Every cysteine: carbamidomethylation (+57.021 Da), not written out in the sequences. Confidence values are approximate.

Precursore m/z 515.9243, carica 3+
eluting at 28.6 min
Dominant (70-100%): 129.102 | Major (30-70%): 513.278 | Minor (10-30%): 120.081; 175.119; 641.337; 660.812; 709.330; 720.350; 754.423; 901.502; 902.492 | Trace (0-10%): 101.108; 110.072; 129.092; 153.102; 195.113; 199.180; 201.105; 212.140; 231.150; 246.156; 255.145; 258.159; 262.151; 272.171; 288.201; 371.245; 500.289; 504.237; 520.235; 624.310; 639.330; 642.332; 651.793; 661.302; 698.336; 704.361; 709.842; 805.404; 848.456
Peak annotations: y1 +R at 175.119, y2 +S at 262.151, y4 +EE at 520.235, y6 +SL at 720.350, y7 +K at 848.456, y11^2 at 660.812, y12^2 +P at 709.330, y11-H2O^2 at 651.793, b3-H2O^2 at 153.102, a1 at 101.108
ID: KPPMDEKSLEESR - firm, 98%
Mods: none
Chemical formula: C64H108N18O24S
Calculated monoisotopic mass: 1544.7505 Da
Precursor error: +0.4 ppm
Matched intensity: 20%
Bond coverage: 7 of 12
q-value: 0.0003
Protein match: Glutathione S-transferase A2 (GSTA2, P09210)
Position in protein: 205-217
Measured neutral mass: 1544.751 Da

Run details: Source organism: Homo sapiens. Experimental condition: run type: fraction series; material: kidney cortex biopsy, pooled; fraction: gel slice 19. The protease here was trypsin. What were the spectra measured on? Q Exactive HF.